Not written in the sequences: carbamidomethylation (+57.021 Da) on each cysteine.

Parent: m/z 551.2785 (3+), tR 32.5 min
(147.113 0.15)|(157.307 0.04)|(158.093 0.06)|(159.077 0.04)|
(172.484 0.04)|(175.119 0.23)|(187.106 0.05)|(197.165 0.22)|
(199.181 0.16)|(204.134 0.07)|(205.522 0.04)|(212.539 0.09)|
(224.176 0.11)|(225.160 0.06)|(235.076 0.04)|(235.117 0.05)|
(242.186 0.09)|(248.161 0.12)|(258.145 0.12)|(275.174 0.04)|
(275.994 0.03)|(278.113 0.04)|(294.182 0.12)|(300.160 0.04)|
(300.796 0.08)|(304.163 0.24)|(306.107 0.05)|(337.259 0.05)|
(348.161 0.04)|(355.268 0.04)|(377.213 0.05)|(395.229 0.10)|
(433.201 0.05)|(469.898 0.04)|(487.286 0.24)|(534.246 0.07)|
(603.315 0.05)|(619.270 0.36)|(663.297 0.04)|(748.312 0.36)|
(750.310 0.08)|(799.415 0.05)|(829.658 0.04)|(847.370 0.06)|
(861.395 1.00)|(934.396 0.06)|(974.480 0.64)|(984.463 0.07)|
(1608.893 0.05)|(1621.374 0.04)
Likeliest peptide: LLKPHESPSECAQR
Confidence: 70%
Runners-up: LKLPHESPSECAQR [20%]
Neutral mass: 1650.814 Da
Annotated peaks (top candidate):
- y1, 175.119
- y4, 534.246
- y5, 663.297
- y6, 750.310
- y7, 847.370
- y8, 934.396
- b3, 355.268
- y1-NH3, 158.093
- b3-H2O, 337.259
- a2, 199.181

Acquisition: The sample originates from Rattus norvegicus. Sample details: strain: Sprague-Dawley; material: liver; treatment: none (standard diet alone); dose: 0 mg/kg body weight; medium: standard diet; time: 12 weeks. The peptides come from proteins digested with trypsin. The measurements used Q Exactive as the mass spectrometer and HCD for fragmentation.